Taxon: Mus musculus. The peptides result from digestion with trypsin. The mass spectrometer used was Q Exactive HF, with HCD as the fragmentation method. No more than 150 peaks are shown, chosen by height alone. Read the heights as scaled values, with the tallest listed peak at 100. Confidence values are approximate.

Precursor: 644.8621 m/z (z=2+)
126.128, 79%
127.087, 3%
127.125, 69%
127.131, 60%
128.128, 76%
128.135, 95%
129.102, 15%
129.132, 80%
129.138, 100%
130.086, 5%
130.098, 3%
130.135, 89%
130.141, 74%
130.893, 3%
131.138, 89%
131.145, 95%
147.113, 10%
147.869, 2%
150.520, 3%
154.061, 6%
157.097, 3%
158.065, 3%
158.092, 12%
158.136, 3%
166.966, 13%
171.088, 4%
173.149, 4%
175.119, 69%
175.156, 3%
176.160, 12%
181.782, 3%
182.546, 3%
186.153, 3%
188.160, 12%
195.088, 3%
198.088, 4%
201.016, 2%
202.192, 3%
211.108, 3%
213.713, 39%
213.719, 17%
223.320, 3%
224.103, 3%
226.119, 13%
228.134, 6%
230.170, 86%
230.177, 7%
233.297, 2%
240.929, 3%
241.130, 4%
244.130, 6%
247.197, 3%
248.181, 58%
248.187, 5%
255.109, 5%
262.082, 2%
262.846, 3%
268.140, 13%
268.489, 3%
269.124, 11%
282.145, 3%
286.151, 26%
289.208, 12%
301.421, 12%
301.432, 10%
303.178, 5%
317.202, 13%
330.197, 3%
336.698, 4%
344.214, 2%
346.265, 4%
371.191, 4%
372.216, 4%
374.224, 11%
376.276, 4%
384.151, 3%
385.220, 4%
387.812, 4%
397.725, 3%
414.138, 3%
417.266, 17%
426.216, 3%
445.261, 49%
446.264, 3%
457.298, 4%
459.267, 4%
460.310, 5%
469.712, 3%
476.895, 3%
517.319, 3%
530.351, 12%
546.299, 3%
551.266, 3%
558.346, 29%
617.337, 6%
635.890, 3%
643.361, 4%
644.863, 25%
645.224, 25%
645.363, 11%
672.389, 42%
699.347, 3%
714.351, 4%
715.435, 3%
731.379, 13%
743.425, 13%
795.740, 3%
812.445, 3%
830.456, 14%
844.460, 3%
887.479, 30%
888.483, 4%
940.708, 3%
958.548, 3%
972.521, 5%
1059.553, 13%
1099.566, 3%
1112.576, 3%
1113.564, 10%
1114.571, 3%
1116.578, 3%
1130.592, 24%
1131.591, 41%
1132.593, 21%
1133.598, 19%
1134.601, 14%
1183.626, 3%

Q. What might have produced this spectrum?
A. [+229.1629]-SGAINASGVQR
Match probability: 0.99

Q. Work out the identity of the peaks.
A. reporter = 126.128, reporter = 127.125, reporter = 127.131, reporter = 128.128, reporter = 128.135, reporter = 129.132, reporter = 129.138, reporter = 130.135, reporter = 130.141, reporter = 131.138, reporter = 131.145, y1-NH3 = 158.092, y1 = 175.119, int. SGV-H2O = 226.119, cleaved tag = 230.170, int. SGV = 244.130, y2-NH3 = 286.151, a1 = 289.208, y2 = 303.178, b1 = 317.202, b2 = 374.224, y3-NH3 = 385.220, a3 = 417.266, b3 = 445.261, b3 iso1 = 446.264, y4 = 459.267, a4 = 530.351, y5 = 546.299, b4 = 558.346, y6 = 617.337, precursor^2 = 644.863, precursor^2 iso1 = 645.363, b5 = 672.389, y7-NH3 = 714.351, a6 = 715.435, y7 = 731.379, b6 = 743.425, b7-H2O = 812.445, b7 = 830.456, y8 = 844.460, b8 = 887.479, b8 iso1 = 888.483, y10 = 972.521

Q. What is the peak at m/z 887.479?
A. The ion b8 accounts for m/z 887.479: the first 8 residues (SGAINASG), charge 1+.

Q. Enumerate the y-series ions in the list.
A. y1, y2, y4, y5, y6, y7, y8 and y10.